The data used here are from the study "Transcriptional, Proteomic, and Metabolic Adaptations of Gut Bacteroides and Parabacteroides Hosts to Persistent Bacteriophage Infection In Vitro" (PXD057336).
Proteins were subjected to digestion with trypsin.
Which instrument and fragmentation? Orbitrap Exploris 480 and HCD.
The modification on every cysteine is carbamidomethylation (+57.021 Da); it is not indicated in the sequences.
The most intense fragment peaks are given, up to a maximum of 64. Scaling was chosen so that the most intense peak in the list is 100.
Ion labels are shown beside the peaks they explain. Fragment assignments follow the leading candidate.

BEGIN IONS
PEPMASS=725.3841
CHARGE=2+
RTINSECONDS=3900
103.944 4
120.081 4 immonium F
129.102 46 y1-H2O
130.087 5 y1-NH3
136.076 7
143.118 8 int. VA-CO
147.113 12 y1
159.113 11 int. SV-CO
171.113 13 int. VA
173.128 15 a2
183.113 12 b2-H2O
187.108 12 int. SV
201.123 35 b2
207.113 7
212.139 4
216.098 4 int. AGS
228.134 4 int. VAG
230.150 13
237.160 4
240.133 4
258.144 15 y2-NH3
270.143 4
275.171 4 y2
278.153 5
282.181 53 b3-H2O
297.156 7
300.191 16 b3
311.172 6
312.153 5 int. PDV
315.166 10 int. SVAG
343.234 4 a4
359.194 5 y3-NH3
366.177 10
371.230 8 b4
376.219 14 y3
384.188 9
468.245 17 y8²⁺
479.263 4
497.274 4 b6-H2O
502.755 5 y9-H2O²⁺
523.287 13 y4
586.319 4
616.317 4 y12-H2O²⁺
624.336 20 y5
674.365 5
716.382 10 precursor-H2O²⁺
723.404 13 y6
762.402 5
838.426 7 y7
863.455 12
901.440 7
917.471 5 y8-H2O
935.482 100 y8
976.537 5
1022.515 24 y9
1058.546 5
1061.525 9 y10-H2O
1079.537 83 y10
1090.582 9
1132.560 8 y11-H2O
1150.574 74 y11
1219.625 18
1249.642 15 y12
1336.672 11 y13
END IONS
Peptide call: ISVAGSPDVTFTQK
Posterior probability: 99%
PTMs: none | Molecular formula: C64H104N16O22 | Monoisotopic mass: 1448.7511 Da | Matched intensity: 83% | Cleavages seen: 13 of 13 | Measured neutral mass: 1448.754 Da | Residues the ladder does not order: none